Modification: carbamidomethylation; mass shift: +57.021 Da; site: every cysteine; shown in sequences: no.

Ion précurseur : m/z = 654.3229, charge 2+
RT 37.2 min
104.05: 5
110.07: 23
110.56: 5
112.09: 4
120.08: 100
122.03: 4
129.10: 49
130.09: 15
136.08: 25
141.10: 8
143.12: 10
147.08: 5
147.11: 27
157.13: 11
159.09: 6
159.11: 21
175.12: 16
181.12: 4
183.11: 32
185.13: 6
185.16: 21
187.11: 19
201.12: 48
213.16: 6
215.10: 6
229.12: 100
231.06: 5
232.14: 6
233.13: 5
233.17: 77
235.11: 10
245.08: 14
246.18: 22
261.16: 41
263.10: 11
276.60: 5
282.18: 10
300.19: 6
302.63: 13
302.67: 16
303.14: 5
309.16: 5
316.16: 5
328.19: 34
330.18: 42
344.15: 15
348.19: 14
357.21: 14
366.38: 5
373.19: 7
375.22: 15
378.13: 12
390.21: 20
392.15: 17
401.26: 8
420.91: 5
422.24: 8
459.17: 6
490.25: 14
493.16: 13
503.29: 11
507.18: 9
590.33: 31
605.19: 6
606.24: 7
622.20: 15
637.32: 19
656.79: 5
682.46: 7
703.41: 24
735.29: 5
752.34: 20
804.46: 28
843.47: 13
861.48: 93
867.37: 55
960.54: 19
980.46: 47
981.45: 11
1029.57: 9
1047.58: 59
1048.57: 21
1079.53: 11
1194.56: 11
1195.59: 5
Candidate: LDVLDDFDEVK
Est. probability: 99%
Modifications: none
Formula: C58H90N12O22
Intensity explained: 42%
Cleavages seen: 10 of 10
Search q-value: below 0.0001
Order taken from the database: none
Labelled peaks:
- y1, 147.11
- y2, 246.18
- y3, 375.22
- y4, 490.25
- y5, 637.32
- y6, 752.34
- y7, 867.37
- y8, 980.46
- y9, 1079.53
- y10, 1194.56
- b2, 229.12
- b3, 328.19
- y1-H2O, 129.10
- y1-NH3, 130.09
- y3-H2O, 357.21
- a2, 201.12
- a3, 300.19
- internal LDD, 344.15
- internal DDF, 378.13
- internal FDE, 392.15
- internal DDFD, 493.16
- internal DFDE, 507.18
- imm(F), 120.08
Likely also present: LFSVGTLSLGTGR, charge 2, m/z 654.37; its peaks: y1 175.12, y2 232.14, b2 261.16, b3 348.19, y4 390.21, y5 503.29, y6 590.33, y7 703.41, y8 804.46, y9 861.48, y10 960.54, y11 1047.58

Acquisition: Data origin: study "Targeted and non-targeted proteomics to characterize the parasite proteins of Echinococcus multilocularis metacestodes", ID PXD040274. The biological material was derived from Echinococcus multilocularis. Conditions of this sample: material: metacestode vesicle tissue; method: nanoLC C18, Q Exactive, data-dependent label-free. Protease used: trypsin. Fragmentation used: HCD.